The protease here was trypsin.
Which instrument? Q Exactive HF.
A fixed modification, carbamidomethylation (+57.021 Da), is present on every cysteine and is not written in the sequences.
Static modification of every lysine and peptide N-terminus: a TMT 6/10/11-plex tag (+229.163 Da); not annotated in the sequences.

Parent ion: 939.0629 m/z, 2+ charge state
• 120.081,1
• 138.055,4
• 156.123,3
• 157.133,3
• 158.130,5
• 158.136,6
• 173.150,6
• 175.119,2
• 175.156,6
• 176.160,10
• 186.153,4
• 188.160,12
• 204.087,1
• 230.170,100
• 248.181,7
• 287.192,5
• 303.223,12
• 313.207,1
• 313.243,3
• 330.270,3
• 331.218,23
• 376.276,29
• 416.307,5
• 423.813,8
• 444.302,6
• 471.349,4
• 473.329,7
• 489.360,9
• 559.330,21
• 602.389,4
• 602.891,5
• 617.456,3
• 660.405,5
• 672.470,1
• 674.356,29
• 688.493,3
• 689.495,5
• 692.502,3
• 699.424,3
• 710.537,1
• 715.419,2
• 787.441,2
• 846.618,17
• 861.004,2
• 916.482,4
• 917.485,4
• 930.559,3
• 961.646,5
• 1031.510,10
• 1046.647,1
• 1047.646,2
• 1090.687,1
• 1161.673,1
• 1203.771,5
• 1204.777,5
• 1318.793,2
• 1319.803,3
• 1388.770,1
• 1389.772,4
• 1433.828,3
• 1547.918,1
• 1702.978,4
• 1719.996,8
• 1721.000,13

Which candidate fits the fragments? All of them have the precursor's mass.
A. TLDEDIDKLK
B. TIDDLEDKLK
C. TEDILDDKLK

B, i.e. TIDDLEDKLK.

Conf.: very high, 99%
Fragment ions: {"whole tag": 230.17, "b4": 674.36, "y1": 376.28, "b1": 331.22, "b3": 559.33, "y3": 846.62, "a1": 303.22, "b7": 1031.51, "y2": 489.36, "b2": 444.30, "y6²⁺+i": 602.89, "y4": 961.65, "y6+i": 1204.78, "y6": 1203.77, "a2": 416.31, "y2-H2O": 471.35, "y6²⁺": 602.39, "b6+i": 917.49, "b6": 916.48, "y8": 1433.83, "prec-NH3²⁺": 930.56, "y7+i": 1319.80, "b5": 787.44, "internal-LEDK": 715.42, "y7": 1318.79, "y5": 1090.69, "b8": 1388.77}